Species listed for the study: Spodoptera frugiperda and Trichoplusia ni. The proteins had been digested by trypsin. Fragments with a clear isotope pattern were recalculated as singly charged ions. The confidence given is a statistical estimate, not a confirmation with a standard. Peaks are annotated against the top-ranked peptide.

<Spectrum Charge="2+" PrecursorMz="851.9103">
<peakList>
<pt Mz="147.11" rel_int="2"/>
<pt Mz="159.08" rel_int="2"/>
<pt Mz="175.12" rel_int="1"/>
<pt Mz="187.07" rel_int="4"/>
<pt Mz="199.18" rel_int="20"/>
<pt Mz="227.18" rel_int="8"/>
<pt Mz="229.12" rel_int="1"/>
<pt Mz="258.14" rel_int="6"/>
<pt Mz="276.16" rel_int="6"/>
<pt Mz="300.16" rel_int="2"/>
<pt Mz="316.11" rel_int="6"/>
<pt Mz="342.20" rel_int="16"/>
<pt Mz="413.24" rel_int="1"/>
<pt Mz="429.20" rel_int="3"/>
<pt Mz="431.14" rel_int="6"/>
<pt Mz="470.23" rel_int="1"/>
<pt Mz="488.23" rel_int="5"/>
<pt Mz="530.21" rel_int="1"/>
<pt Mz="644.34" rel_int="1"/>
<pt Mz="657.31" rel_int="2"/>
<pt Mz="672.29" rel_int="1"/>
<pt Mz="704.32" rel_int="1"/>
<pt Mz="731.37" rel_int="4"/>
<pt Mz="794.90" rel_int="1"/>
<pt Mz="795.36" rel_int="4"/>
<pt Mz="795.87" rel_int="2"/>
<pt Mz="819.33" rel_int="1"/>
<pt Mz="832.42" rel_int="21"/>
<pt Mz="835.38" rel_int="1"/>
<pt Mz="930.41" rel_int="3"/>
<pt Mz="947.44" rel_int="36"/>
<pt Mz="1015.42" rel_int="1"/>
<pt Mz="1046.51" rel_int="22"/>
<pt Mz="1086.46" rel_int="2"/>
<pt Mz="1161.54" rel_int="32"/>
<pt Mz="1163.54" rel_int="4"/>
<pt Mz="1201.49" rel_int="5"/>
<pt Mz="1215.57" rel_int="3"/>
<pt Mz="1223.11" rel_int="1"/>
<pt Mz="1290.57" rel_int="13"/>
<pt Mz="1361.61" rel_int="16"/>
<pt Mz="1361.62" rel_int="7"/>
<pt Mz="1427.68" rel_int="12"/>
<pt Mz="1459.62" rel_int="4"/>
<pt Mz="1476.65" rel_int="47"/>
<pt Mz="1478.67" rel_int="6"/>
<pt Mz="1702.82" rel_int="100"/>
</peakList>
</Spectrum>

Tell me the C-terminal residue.
Residue: lysine (K).

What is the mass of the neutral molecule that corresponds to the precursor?
By the relation M = (m/z − 1.00728) × 2, M is 1701.806 Da.

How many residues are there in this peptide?
Residue count: 15.

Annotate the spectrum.
y1 147.11; y2 276.16; y4 488.23; y5 644.34; y6 731.37; y7 832.42; y8 947.44; y9 1046.51; y10 1161.54; y11 1290.57; y12 1361.62; y13 1476.65; y14^2+ 795.36; b2 227.18; b3 342.20; b4 413.24; b6 657.31; b13 1427.68; y2-H2O 258.14; y8-NH3 930.41; y13-NH3 1459.62; a2 199.18; p 1702.82; internal DA-CO 159.08; internal DA 187.07; internal LD 229.12; internal LDA 300.16; internal DAE 316.11; internal LDAE 429.20; internal DAED 431.14

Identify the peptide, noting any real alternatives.
LLDAEDVDTSRPDEK
Assignment confidence: firm, 99%